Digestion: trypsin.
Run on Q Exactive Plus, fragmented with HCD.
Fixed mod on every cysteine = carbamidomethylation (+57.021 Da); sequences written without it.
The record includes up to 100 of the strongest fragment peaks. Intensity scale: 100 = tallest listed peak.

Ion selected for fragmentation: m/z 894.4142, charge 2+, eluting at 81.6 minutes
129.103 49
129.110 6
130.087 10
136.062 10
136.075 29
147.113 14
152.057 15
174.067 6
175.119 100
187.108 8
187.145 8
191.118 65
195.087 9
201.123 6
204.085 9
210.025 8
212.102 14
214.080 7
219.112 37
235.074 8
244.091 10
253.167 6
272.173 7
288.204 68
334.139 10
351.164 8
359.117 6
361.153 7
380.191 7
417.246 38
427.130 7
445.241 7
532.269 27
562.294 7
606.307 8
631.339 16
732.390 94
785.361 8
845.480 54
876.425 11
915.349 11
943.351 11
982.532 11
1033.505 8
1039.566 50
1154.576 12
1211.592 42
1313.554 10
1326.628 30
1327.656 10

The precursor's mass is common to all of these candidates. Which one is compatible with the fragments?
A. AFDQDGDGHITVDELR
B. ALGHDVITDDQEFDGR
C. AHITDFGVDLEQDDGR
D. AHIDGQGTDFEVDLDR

AFDQDGDGHITVDELR, choice A. Count of matched b and y ions: 17 for A, 1 for B, 2 for C and 1 for D.

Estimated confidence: almost certain
What each peak is: 175.119 = y1; 732.390 = y6; 288.204 = y2; 191.118 = a2; 845.480 = y7; 1039.566 = y9; 1211.592 = y11; 417.246 = y3; 219.112 = b2; 1326.628 = y12; 532.269 = y4; 631.339 = y5; 1154.576 = y10; 982.532 = y8; 943.351 = b9; 334.139 = b3; 244.091 = internal-DQ; 195.087 = internal-GH; 606.307 = y11^2; 785.361 = y14^2; 201.123 = internal-TV; 359.117 = internal-DQD